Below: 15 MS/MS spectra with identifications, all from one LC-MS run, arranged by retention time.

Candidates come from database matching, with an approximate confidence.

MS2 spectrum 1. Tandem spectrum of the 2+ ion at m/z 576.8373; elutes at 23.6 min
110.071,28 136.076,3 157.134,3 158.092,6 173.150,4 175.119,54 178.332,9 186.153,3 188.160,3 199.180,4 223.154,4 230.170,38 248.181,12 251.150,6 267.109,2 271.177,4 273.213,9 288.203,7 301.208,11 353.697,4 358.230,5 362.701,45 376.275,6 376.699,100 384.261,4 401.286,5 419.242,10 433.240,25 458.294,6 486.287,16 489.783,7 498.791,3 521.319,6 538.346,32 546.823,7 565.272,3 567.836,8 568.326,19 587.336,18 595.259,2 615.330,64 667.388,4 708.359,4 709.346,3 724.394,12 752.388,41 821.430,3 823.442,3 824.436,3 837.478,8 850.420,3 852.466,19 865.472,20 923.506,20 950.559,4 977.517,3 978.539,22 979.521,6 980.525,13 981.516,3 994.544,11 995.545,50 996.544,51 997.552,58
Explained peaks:
  175.119 y1 +R
  288.203 y2 +L
  401.286 y3 +L
  538.346 y4 +H
  667.388 y5 +E
  852.466 y7 +GQ
  301.208 b1 +(+229.16)-A
  358.230 b2 +G
  486.287 b3 +Q
  615.330 b4 +E
  752.388 b5 +H
  376.699 b5^2+
  865.472 b6 +L
  433.240 b6^2+
  489.783 b7^2+ +L
  158.092 y1-17
  271.177 y2-17
  384.261 y3-17
  521.319 y4-17
  273.213 a1
  458.294 a3
  587.336 a4
  724.394 a5
  837.478 a6
  567.836 prec-18^2+
  568.326 prec-17^2+
  223.154 int. HL-28
  251.150 int. HL
  267.109 int. EH
  110.071 H immonium
  230.170 cleaved tag
Top hit: (+229.16)-AGQEHLLR
Match probability: 0.99

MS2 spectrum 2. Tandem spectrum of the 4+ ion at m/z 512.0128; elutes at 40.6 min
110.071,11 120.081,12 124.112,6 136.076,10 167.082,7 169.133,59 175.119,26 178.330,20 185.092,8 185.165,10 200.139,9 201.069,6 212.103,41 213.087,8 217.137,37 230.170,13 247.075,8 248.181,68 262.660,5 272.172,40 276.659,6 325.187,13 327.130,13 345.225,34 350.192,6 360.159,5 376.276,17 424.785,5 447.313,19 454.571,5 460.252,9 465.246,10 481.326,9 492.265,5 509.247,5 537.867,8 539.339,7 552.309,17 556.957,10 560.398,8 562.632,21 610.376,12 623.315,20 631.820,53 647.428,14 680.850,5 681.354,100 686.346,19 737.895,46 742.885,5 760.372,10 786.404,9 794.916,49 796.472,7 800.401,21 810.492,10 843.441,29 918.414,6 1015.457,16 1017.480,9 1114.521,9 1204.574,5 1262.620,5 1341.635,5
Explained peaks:
  175.119 y1 +R
  345.225 y3 +VA
  460.252 y4 +D
  623.315 y5 +Y
  760.372 y6 +H
  1015.457 y9-18
  1114.521 y10-18
  110.071 H immonium
  136.076 Y immonium
  230.170 cleaved tag
Top hit: (+229.16)-IMDPNIVGSEHYDVAR
Match probability: 0.90

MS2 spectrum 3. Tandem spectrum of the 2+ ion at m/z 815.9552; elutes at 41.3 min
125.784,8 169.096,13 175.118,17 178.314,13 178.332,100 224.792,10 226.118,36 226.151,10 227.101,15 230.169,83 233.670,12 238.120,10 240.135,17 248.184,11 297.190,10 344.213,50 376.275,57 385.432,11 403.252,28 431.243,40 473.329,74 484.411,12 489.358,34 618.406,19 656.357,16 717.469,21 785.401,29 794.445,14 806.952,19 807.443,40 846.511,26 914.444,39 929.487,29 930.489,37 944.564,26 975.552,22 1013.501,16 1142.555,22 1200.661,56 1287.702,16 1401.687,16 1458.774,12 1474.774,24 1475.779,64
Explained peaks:
  376.275 y1 +K(+229.16)
  489.358 y2 +L
  618.406 y3 +E
  717.469 y4 +V
  846.511 y5 +E
  975.552 y6 +E
  1200.661 y8 +PQ
  1287.702 y9 +S
  344.213 b1 +(+229.16)-N
  431.243 b2 +S
  656.357 b4 +PQ
  785.401 b5 +E
  914.444 b6 +E
  1013.501 b7 +V
  1142.555 b8 +E
  403.252 a2
  806.952 prec-18^2+
  807.443 prec-17^2+
  226.118 int. PQ
  230.169 cleaved tag
Top hit: (+229.16)-NSPQEEVELK(+229.16)
Match probability: 0.99

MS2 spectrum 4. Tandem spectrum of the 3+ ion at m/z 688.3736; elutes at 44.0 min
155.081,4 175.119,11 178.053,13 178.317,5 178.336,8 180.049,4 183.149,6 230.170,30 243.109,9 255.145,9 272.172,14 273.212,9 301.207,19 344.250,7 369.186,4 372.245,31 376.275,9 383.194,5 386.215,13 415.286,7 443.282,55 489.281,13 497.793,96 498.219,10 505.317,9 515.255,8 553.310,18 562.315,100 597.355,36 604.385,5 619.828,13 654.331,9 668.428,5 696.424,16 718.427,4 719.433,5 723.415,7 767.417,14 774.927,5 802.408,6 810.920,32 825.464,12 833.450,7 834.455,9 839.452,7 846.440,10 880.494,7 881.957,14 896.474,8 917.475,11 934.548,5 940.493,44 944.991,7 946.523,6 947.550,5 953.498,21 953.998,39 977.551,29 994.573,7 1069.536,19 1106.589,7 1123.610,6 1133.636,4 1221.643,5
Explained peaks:
  175.119 y1 +R
  272.172 y2 +P
  386.215 y3 +N
  515.255 y4 +E
  994.573 y8
  497.793 y8^2+
  1123.610 y9 +E
  562.315 y9^2+
  619.828 y10^2+ +D
  810.920 y14^2+
  846.440 y15^2+ +A
  881.957 y16^2+ +A
  301.207 b1 +(+229.16)-A
  372.245 b2 +A
  443.282 b3 +A
  597.355 b5 +PG
  696.424 b6 +V
  825.464 b7 +E
  940.493 b8 +D
  1069.536 b9 +E
  774.927 b13^2+
  839.452 b14^2+ +E
  896.474 b15^2+ +N
  255.145 y2-17
  369.186 y3-17
  654.331 y5-17
  767.417 y6-17
  880.494 y7-17
  977.551 y8-17
  489.281 y8-17^2+
  1106.589 y9-17
  553.310 y9-18^2+
  802.408 y14-17^2+
  273.212 a1
  344.250 a2
  415.286 a3
  668.428 a6
  155.081 int. PG
  383.194 int. PGVE
  498.219 int. PGVED
  723.415 int. PLLREN
  230.170 cleaved tag
Top hit: (+229.16)-AAAPGVEDEPLLRENPR
Match probability: 0.99

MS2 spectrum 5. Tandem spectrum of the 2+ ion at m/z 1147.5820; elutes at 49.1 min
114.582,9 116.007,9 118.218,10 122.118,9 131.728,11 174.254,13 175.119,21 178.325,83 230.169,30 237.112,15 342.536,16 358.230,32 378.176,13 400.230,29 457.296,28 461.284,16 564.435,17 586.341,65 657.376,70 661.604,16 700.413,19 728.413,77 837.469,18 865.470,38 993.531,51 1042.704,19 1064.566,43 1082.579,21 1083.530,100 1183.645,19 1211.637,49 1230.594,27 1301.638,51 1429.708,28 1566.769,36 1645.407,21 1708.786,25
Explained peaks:
  175.119 y1 +R
  400.230 y4 +PGA
  1083.530 y11
  1230.594 y12 +F
  1301.638 y13 +A
  1429.708 y14 +Q
  1566.769 y15 +H
  358.230 b2 +(+229.16)-GA
  457.296 b3 +V
  586.341 b4 +E
  657.376 b5 +A
  728.413 b6 +A
  865.470 b7 +H
  993.531 b8 +Q
  1064.566 b9 +A
  1211.637 b10 +F
  1183.645 a10
  230.169 cleaved tag
Top hit: (+229.16)-GAVEAAHQAFPGWAGQSPGAR
Match probability: 0.99

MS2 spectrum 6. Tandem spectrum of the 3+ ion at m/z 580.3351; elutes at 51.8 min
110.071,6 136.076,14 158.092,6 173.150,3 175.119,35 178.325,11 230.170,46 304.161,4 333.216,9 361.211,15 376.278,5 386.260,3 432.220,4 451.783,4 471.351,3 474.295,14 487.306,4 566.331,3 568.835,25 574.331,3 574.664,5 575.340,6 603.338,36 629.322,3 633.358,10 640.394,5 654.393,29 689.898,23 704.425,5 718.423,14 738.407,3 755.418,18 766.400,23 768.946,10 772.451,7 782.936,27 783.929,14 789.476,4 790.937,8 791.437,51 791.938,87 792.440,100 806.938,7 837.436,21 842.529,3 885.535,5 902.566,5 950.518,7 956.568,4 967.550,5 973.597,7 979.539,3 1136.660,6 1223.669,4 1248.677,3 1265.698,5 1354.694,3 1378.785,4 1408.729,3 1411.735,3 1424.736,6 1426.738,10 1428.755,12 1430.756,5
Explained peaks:
  175.119 y1 +R
  304.161 y2 +E
  432.220 y3 +Q
  789.476 y4 +K(+229.16)
  902.566 y5 +L
  451.783 y5^2+
  973.597 y6 +A
  487.306 y6^2+
  1136.660 y7 +Y
  568.835 y7^2+
  1265.698 y8 +E
  633.358 y8^2+
  1378.785 y9 +L
  689.898 y9^2+
  361.211 b1 +(+229.16)-M
  474.295 b2 +L
  603.338 b3 +E
  766.400 b4 +Y
  837.436 b5 +A
  950.518 b6 +L
  654.393 b7^2+ +K(+229.16)
  718.423 b8^2+ +Q
  782.936 b9^2+ +E
  158.092 y1-17
  772.451 y4-17
  885.535 y5-17
  956.568 y6-17
  1248.677 y8-17
  333.216 a1
  575.340 a3
  738.407 a4
  574.331 prec-18^3+
  574.664 prec-17^3+
  471.351 int. LK(+229.16)
  136.076 Y immonium
  230.170 cleaved tag
Top hit: (+229.16)-MLEYALK(+229.16)QER
Match probability: 0.99

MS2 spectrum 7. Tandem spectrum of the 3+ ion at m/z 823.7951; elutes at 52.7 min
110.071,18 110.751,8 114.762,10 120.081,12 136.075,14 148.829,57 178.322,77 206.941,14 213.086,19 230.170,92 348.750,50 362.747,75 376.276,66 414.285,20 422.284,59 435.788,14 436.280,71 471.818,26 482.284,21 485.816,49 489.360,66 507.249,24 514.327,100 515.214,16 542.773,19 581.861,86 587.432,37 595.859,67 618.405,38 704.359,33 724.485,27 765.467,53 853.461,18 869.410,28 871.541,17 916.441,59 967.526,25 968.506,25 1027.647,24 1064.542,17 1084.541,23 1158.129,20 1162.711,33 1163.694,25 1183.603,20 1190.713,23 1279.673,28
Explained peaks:
  376.276 y1 +K(+229.16)
  489.360 y2 +L
  618.405 y3 +E
  765.467 y4 +F
  967.526 y6 +SD
  1279.673 y9 +PTN
  587.432 b1 +(+229.16)-K(+229.16)
  724.485 b2 +H
  362.747 b2^2+
  436.280 b3^2+ +F
  485.816 b4^2+ +V
  1027.647 b5 +G
  514.327 b5^2+
  1190.713 b6 +Y
  595.859 b6^2+
  1064.542 y7-17
  1162.711 a6
  515.214 int. PTNSD
  110.071 H immonium
  120.081 F immonium
  136.075 Y immonium
  230.170 cleaved tag
Top hit: (+229.16)-K(+229.16)HFVGYPTNSDFELK(+229.16)
Match probability: 0.99
Likely also present: (+229.16)-VQSC(+57.02)PDPAVYGVVQSGDHIGR [z=3] - y4 482.284, b4 704.359, b6 916.441, b9 1183.603

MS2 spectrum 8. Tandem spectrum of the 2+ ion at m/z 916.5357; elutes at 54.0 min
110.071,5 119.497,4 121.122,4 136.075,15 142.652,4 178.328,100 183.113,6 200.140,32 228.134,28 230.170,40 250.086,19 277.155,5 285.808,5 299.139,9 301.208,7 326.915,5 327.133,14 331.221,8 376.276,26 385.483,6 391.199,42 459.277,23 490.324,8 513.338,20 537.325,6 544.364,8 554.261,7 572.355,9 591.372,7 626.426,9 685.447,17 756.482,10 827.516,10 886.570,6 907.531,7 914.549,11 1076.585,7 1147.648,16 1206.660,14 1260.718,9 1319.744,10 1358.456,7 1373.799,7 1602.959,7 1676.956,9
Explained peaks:
  376.276 y1 +K(+229.16)
  513.338 y2 +H
  626.426 y3 +L
  1076.585 y7
  1147.648 y8 +A
  1260.718 y9 +L
  1373.799 y10 +I
  331.221 b1 +(+229.16)-T
  459.277 b2 +Q
  572.355 b3 +I
  685.447 b4 +L
  756.482 b5 +A
  827.516 b6 +A
  914.549 b7 +S
  1206.660 b9 +YE
  1319.744 b10 +L
  544.364 a3
  907.531 prec-18^2+
  110.071 H immonium
  136.075 Y immonium
  230.170 cleaved tag
Top hit: (+229.16)-TQILAASYELHK(+229.16)
Match probability: 0.99

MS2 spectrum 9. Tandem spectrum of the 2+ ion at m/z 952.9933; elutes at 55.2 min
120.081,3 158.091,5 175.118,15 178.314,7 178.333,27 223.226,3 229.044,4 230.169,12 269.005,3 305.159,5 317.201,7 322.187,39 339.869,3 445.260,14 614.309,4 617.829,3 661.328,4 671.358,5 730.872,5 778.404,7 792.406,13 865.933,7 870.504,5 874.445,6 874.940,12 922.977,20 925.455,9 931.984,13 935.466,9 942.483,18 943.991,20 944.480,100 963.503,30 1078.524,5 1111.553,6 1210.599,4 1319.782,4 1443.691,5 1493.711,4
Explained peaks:
  175.118 y1 +R
  322.187 y2 +F
  963.503 y7
  1078.524 y8 +D
  617.829 y9^2+ +R
  730.872 y11^2+ +PE
  317.201 b1 +(+229.16)-S
  445.260 b2 +Q
  671.358 b4 +PE
  942.483 b6 +RD
  614.309 b8^2+ +WV
  792.406 b11^2+ +LNE
  865.933 b12^2+ +F
  158.091 y1-17
  305.159 y2-17
  661.328 y5-17
  1443.691 y11-17
  925.455 b6-17
  1111.553 b7-17
  1210.599 b8-17
  943.991 prec-18^2+
  944.480 prec-17^2+
  120.081 F immonium
  230.169 cleaved tag
Top hit: (+229.16)-SQPERDWVLNEFR
Match probability: 0.99

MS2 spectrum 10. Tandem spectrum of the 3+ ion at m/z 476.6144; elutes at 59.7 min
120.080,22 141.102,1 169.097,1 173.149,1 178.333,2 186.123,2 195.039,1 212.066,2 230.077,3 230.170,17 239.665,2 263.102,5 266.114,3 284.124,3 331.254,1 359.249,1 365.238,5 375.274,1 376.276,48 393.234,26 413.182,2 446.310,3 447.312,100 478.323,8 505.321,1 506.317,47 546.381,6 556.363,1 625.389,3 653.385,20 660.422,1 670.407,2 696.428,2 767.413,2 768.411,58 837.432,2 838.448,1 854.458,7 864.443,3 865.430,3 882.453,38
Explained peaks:
  376.276 y1 +K(+229.16)
  447.312 y2 +A
  546.381 y3 +V
  660.422 y4 +N
  393.234 b1 +(+229.16)-Y
  506.317 b2 +I
  653.385 b3 +F
  768.411 b4 +D
  882.453 b5 +N
  359.249 y1-17
  864.443 b5-18
  865.430 b5-17
  365.238 a1
  478.323 a2
  625.389 a3
  854.458 a5
  230.077 int. DN
  263.102 int. FD
  120.080 F immonium
  230.170 cleaved tag
Top hit: (+229.16)-YIFDNVAK(+229.16)
Match probability: 0.99

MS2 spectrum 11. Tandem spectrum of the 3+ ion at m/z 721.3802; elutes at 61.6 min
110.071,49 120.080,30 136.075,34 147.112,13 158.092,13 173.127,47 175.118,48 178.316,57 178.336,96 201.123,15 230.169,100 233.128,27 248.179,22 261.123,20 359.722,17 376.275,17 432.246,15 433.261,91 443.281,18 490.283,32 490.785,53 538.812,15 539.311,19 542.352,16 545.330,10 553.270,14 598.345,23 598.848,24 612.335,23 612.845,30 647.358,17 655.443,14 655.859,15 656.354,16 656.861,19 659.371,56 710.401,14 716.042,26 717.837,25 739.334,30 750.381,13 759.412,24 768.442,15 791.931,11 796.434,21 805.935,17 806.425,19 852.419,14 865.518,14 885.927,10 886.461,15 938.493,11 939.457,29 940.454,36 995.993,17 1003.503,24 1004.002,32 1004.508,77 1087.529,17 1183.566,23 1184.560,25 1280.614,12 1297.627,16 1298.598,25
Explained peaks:
  175.118 y1 +R
  553.270 y5
  739.334 y7 +GE
  852.419 y8 +L
  939.457 y9 +S
  1183.566 y11 +PF
  1297.627 y12 +N
  865.518 b3 +(+229.16)-YK(+229.16)D
  433.261 b3^2+
  490.283 b4^2+ +N
  538.812 b5^2+ +P
  612.335 b6^2+ +F
  655.859 b7^2+ +S
  158.092 y1-17
  796.434 b10-18^2+
  120.080 F immonium
  136.075 Y immonium
  230.169 cleaved tag
  539.311 b5^2+ isotope
  1184.560 y11 isotope
Top hit: (+229.16)-YK(+229.16)DNPFSLGESFGSR
Match probability: 0.99

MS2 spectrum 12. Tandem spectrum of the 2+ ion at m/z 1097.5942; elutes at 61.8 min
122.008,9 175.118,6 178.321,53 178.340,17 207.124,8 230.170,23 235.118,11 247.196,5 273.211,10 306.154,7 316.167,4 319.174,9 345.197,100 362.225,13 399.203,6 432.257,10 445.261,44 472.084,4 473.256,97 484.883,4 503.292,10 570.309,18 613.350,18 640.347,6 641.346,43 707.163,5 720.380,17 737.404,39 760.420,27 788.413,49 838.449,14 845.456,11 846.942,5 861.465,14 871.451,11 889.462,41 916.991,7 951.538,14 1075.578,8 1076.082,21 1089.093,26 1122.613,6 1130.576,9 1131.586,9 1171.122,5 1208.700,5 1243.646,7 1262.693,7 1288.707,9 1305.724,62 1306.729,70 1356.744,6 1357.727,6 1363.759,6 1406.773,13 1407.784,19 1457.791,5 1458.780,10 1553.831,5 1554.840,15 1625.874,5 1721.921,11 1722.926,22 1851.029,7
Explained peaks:
  175.118 y1 +R
  319.174 y3 +GS
  432.257 y4 +L
  503.292 y5 +A
  640.347 y6 +H
  737.404 y7 +P
  838.449 y8 +T
  951.538 y9 +L
  1305.724 y13
  1406.773 y14 +T
  1553.831 y15 +F
  1721.921 y17 +PA
  861.465 y17^2+
  345.197 b1 +(+229.16)-D
  473.256 b2 +Q
  570.309 b3 +P
  641.346 b4 +A
  788.413 b5 +F
  889.462 b6 +T
  1130.576 b9 +PSG
  1243.646 b10 +I
  1356.744 b11 +L
  1457.791 b12 +T
  1554.840 b13 +P
  720.380 y7-17
  1288.707 y13-17
  916.991 y18-17^2+
  871.451 b6-18
  445.261 a2
  613.350 a4
  760.420 a5
  1089.093 prec-17^2+
  207.124 int. PH-28
  235.118 int. PH
  306.154 int. PHA
  316.167 int. PAF
  230.170 cleaved tag
  1131.586 b9 isotope
  1306.729 y13 isotope
  1407.784 y14 isotope
  1722.926 y17 isotope
Top hit: (+229.16)-DQPAFTPSGILTPHALGSR
Match probability: 0.99

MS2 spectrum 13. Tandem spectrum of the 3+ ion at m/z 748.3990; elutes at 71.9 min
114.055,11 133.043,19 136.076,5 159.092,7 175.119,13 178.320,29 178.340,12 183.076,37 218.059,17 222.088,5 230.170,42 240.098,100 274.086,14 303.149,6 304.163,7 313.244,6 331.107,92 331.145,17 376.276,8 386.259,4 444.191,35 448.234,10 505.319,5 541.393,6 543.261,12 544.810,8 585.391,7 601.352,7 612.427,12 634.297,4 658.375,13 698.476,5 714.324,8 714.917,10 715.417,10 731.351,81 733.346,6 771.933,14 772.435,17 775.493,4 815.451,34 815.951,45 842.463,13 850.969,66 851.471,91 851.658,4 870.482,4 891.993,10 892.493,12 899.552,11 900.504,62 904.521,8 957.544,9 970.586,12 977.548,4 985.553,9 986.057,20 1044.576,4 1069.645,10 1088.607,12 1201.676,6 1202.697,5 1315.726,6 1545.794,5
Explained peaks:
  175.119 y1 +R
  448.234 y3 +C(+57.02)L
  634.297 y5 +GE
  731.351 y6 +P
  1088.607 y7 +K(+229.16)
  544.810 y7^2+
  601.352 y8^2+ +L
  1315.726 y9 +N
  658.375 y9^2+
  714.917 y10^2+ +L
  771.933 y11^2+ +N
  815.451 y12^2+ +S
  850.969 y13^2+ +A
  900.504 y14^2+ +V
  985.553 y16^2+ +GL
  114.055 b1 +(+42.01)-A
  274.086 b2 +C(+57.02)
  331.107 b3 +G
  444.191 b4 +L
  543.261 b5 +V
  714.324 y6-17
  842.463 y13-17^2+
  891.993 y14-17^2+
  218.059 int. C(+57.02)G
  331.145 int. C(+57.02)GL
  585.391 int. NLK(+229.16)
  698.476 int. LNLK(+229.16)
  133.043 C(cam) immonium
  230.170 cleaved tag
  715.417 y10^2+ isotope
  772.435 y11^2+ isotope
  815.951 y12^2+ isotope
  851.471 y13^2+ isotope
  892.493 y14-17^2+ isotope
  986.057 y16^2+ isotope
Top hit: (+42.01)-AC(+57.02)GLVASNLNLK(+229.16)PGEC(+57.02)LR
Match probability: 0.99

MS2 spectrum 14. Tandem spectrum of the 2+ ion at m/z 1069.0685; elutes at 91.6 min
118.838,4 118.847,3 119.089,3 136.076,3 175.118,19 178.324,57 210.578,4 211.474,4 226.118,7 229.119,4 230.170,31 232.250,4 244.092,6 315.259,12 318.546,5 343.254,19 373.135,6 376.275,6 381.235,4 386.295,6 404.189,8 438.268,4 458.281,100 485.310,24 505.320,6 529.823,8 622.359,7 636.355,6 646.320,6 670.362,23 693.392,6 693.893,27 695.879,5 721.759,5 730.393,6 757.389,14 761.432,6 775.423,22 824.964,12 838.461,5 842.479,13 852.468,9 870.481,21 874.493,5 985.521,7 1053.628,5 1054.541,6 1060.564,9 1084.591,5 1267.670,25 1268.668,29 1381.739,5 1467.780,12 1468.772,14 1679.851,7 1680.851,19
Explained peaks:
  175.118 y1 +R
  404.189 y3 +ND
  646.320 y5 +IE
  1267.670 y11
  1467.780 y13 +SI
  1679.851 y15 +PD
  343.254 b1 +(+229.16)-L
  458.281 b2 +D
  670.362 b4 +PD
  757.389 b5 +S
  870.481 b6 +I
  1054.541 b8 +PS
  852.468 b6-18
  315.259 a1
  842.479 a6
  1060.564 prec-17^2+
  244.092 int. EN
  438.268 int. PIQV
  622.359 int. PSPIQV
  230.170 cleaved tag
  1268.668 y11 isotope
  1468.772 y13 isotope
Top hit: (+229.16)-LDPDSIPSPIQVIENDR
Match probability: 0.99

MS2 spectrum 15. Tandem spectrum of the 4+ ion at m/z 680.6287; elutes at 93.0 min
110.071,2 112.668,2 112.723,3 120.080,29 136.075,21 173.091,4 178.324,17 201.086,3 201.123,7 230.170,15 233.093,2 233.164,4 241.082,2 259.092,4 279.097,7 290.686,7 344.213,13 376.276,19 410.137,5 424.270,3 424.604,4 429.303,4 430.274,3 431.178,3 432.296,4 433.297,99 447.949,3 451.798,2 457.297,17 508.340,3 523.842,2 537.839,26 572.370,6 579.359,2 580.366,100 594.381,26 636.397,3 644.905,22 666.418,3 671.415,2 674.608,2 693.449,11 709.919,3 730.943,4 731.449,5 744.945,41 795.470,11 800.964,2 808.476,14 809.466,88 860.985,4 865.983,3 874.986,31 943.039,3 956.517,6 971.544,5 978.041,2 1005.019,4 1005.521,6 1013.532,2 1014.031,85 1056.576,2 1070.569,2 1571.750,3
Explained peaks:
  376.276 y1 +K(+229.16)
  433.297 y2 +G
  580.366 y3 +F
  290.686 y3^2+
  693.449 y4 +I
  808.476 y5 +D
  971.544 y6 +Y
  344.213 b1 +(+229.16)-N
  457.297 b2 +L
  537.839 b5^2+ +PYK(+229.16)
  594.381 b6^2+ +I
  644.905 b7^2+ +T
  744.945 b9^2+ +AE
  809.466 b10^2+ +E
  874.986 b11^2+ +M
  956.517 b12^2+ +Y
  1014.031 b13^2+ +D
  1070.569 b14^2+ +I
  636.397 b7-17^2+
  671.415 b8-18^2+
  865.983 b11-18^2+
  1005.019 b13-18^2+
  1005.521 b13-17^2+
  429.303 a2
  173.091 int. TA
  201.086 int. AE
  241.082 int. EE-18
  259.092 int. EE
  279.097 int. YD
  410.137 int. MYD
  431.178 int. TAEE
  120.080 F immonium
  136.075 Y immonium
  230.170 cleaved tag
Top hit: (+229.16)-NLPYK(+229.16)ITAEEMYDIFGK(+229.16)
Match probability: 0.99

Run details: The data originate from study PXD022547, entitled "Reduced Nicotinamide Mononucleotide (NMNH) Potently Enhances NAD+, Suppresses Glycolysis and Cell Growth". Taxonomy: Homo sapiens. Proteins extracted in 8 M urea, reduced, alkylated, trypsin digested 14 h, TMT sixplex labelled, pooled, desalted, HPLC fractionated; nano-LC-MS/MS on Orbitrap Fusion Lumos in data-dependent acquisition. Conditions of this sample: material: cultured cells. The protein sample was treated with trypsin for digestion. Fragmentation was carried out by HCD, with Orbitrap Fusion Lumos as the instrument.